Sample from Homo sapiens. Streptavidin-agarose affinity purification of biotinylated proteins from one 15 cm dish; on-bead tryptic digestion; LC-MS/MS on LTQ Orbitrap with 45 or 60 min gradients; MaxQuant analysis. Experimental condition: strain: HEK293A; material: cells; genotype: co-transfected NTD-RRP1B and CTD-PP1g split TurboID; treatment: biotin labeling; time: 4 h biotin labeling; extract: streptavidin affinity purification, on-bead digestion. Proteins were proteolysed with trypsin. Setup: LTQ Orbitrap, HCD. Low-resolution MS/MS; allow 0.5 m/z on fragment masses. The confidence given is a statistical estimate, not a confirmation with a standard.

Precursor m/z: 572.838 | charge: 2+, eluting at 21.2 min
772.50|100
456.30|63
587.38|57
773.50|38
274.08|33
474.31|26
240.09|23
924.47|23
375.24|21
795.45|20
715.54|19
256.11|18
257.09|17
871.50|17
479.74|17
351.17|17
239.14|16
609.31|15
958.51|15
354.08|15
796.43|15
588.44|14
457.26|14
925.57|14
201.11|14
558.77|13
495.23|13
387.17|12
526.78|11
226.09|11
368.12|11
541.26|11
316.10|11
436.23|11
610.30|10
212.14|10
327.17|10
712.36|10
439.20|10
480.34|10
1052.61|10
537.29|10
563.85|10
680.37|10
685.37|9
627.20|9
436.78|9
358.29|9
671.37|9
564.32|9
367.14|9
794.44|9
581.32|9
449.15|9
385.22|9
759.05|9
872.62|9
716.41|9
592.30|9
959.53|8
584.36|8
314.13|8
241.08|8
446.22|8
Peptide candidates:
1) ADSVGKLVTVR (confidence 99%)
Chemical formula: C49H89N15O16 | Explained intensity: 49% | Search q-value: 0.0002 | Protein match: DNA replication licensing factor MCM7 (MCM7, P33993) | Position in protein: 154-164 | Protein's organism: Homo sapiens | Precursor neutral mass: 1143.661 Da
Fragment matches:
772.50|100 [y7]
456.30|63 [y4-18]
587.38|57 [y5]
773.50|38 [y7 13C]
274.08|33 [b3]
474.31|26 [y4]
240.09|23 [unknown]
924.47|23 [unknown]
375.24|21 [y3]
795.45|20 [unknown]
715.54|19 [y6]
256.11|18 [b3-18]
257.09|17 [unknown]
871.50|17 [b9 or y8]
479.74|17 [unknown]
351.17|17 [unknown]
239.14|16 [unknown]
609.31|15 [unknown]
958.51|15 [y9]
354.08|15 [unknown]
796.43|15 [unknown]
588.44|14 [y5 13C]
457.26|14 [unknown]
925.57|14 [unknown]
201.11|14 [unknown]
558.77|13 [unknown]
495.23|13 [unknown]
387.17|12 [unknown]
526.78|11 [unknown]
226.09|11 [unknown]
368.12|11 [unknown]
541.26|11 [b6-17]
316.10|11 [unknown]
436.23|11 [y8^2 or b9^2]
610.30|10 [unknown]
212.14|10 [unknown]
327.17|10 [unknown]
712.36|10 [unknown]
439.20|10 [unknown]
480.34|10 [unknown]
1052.61|10 [unknown]
537.29|10 [y10^2]
563.85|10 [p-18^2]
680.37|10 [unknown]
685.37|9 [unknown]
627.20|9 [unknown]
436.78|9 [unknown]
358.29|9 [y6^2 or y3-17]
671.37|9 [b7]
564.32|9 [unknown]
367.14|9 [unknown]
794.44|9 [unknown]
581.32|9 [unknown]
449.15|9 [unknown]
385.22|9 [unknown]
759.05|9 [unknown]
872.62|9 [unknown]
716.41|9 [y6 13C]
592.30|9 [unknown]
959.53|8 [y9 13C]
584.36|8 [unknown]
314.13|8 [unknown]
241.08|8 [unknown]
446.22|8 [unknown]